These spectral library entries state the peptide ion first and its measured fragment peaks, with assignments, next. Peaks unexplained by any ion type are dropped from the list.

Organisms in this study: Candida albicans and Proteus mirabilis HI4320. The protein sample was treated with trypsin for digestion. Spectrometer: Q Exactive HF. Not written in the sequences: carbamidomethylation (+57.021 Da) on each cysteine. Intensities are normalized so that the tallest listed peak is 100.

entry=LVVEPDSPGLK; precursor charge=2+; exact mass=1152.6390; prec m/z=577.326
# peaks
127.087; 7 [int PG-CO]
129.102; 31 [y1-H2O+]
130.087; 12 [y1-NH3+]
143.118; 8 [int GL-CO]
147.113; 20 [y1+]
155.081; 17 [int PG]
171.113; 14 [int GL]
185.164; 100 [a2+]
201.123; 22 [int VE-CO]
213.086; 18 [int PD]
213.159; 65 [b2+]
229.119; 13 [int VE]
260.197; 7 [y2+]
268.165; 11 [int PGL]
300.118; 11 [int PDS]
312.227; 7 [b3+]
317.216; 6 [y3+]
355.199; 6 [int SPGL]
396.259; 5 [y4-H2O+]
414.270; 64 [y4+]
483.290; 6 [y5-H2O+]
501.302; 35 [y5+]
567.275; 7 [int PDSPGL]
616.327; 10 [y6+]
713.382; 65 [y7+]
824.418; 12 [y8-H2O+]
842.420; 8 [y8+]
941.491; 17 [y9+]
Probability correct: 0.99